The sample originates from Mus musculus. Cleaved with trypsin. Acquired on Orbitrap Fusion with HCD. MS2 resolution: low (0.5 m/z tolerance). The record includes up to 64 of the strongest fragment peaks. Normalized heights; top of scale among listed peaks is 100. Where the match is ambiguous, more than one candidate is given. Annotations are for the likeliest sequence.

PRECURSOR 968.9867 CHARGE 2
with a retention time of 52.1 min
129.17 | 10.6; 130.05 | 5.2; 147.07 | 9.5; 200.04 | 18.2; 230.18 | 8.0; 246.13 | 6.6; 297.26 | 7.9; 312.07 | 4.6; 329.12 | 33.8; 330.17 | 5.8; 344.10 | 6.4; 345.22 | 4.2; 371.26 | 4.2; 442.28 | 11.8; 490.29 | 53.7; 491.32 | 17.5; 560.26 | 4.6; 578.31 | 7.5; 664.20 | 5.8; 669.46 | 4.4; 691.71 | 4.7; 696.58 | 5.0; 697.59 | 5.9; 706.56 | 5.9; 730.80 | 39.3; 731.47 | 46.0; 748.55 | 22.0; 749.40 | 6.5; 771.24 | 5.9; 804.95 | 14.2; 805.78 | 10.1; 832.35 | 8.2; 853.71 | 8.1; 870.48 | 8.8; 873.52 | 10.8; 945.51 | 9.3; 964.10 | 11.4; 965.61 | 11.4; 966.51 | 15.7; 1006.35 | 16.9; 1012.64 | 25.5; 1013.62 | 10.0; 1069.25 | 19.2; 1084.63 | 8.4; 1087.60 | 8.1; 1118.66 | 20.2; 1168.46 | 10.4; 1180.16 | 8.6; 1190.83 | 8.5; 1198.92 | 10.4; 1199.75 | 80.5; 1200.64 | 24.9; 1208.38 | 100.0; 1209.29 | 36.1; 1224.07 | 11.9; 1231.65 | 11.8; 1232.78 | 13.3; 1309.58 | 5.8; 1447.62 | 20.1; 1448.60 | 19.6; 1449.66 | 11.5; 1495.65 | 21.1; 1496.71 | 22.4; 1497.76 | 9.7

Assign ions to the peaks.
1199.75	y11
490.29	y4
329.12	b3
1200.64	y11 13C
1496.71	y14 13C
748.55	y14(2+)
1495.65	y14
1447.62	b14
1448.60	b14 13C
200.04	b2
491.32	y4 13C
804.95	y15(2+)
442.28	b4
129.17	y1-H2O
147.07	y1
1084.63	y10
832.35	y8-H2O
1087.60	b10
246.13	y2
1309.58	y12-H2O
664.20	y12(2+)
312.07	b3-NH3

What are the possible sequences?
AQELPAKDFSGTSDPFVK [near certain, 99%]